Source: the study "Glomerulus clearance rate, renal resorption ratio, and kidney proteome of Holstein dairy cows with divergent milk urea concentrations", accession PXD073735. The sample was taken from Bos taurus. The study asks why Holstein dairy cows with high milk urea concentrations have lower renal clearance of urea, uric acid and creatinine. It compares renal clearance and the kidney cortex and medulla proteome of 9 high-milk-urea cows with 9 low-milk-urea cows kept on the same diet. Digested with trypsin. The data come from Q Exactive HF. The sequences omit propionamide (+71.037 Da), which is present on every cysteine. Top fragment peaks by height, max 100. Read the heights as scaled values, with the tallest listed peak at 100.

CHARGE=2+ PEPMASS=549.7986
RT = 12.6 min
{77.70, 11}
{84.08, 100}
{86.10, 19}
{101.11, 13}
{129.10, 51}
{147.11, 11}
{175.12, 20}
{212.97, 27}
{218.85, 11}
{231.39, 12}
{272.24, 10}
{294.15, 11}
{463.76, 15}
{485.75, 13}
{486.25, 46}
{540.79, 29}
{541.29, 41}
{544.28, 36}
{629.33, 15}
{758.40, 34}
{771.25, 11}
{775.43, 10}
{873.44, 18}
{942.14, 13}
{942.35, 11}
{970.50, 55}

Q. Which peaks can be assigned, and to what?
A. 175.12 is y1, 544.28 is y5, 758.40 is y7, 873.44 is y8, 970.50 is y9, 485.75 is y9++, 101.11 is a1, 540.79 is parent-H2O++, 541.29 is parent-NH3++, 84.08 is K-NH3 immonium, 86.10 is L/I immonium

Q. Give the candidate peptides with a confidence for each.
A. KPDTLGPNTR
Confidence: very strong, 99%
Other contenders: -

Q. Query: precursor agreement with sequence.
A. Since the calculated m/z is 549.7987, the error works out to -0.2 ppm.

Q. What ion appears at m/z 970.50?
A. The ion at m/z 970.50 is y9, corresponding to the last 9 residues (PDTLGPNTR), charge 1+.

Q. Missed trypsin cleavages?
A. None.

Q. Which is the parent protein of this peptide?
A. UDP-glucuronosyltransferase (LOC100140261, A0A3Q1M7T0), residues 346 to 355 (shared; other genes: 4).